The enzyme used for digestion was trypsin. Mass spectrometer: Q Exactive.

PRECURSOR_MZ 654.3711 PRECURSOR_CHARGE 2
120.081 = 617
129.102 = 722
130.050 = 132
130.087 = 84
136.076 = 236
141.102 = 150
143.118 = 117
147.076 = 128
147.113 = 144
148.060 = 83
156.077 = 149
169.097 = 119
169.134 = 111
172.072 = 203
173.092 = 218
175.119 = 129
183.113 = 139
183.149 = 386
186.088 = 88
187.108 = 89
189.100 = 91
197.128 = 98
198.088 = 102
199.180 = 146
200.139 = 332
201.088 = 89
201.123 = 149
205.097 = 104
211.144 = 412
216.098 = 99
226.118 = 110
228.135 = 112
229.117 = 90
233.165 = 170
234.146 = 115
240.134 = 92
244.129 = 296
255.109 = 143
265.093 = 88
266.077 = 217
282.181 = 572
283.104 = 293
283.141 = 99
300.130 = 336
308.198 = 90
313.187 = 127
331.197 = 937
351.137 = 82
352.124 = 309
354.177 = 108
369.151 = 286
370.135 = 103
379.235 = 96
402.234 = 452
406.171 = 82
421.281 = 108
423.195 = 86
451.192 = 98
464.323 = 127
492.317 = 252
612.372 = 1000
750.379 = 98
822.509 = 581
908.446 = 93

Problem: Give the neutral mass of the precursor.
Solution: 1306.728 Da; that is (m/z − 1.00728) times 2.

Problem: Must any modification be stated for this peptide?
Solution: Modifications to report: none.

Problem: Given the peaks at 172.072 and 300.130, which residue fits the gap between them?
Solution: The observed gap, 128.058, agrees with the residue mass of glutamine (Q), 128.059.

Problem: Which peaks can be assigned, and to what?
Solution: y6 (612.372); y3 (331.197); y1-H2O (129.102); y8 (822.509); PIA internal (282.181); y4 (402.234); b3 (300.130); b3-NH3 (283.104); b4-H2O (369.151); PIPIA internal (492.317); b2 (172.072); y1 (147.113); y3-H2O (313.187); y2 (234.146); PIPI internal (421.281); b4-NH3 (370.135); PIAP internal (379.235); PIP internal (308.198); y1-NH3 (130.087)

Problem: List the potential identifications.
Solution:
1. NGQSVPIPIAPSK (prob. 0.99)

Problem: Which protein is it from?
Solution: Ribosomal protein L24 (AA0117_g412, A0A177DU06, Alternaria alternata), residues 91 to 103.

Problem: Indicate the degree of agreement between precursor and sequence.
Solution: That is an error of +2.4 ppm, since the calculated m/z is 654.3695.